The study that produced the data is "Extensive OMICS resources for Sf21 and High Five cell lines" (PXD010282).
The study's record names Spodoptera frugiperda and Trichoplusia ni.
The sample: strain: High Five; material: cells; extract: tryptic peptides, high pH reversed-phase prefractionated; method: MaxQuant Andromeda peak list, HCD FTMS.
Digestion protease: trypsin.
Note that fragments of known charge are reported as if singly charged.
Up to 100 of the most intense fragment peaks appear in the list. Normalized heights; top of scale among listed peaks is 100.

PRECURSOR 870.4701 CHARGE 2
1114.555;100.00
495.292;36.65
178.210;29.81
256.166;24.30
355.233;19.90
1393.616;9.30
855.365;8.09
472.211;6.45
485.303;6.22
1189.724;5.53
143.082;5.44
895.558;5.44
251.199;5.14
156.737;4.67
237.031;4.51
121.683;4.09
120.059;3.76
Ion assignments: y10 at 1114.555 | b5-H2O at 495.292 | b2 at 256.166 | b3 at 355.233 | b1 at 143.082
First choice: (+43.01)-VLVTGLPPSGSWQDLK [0.40]
Neutral mass: 1738.926 Da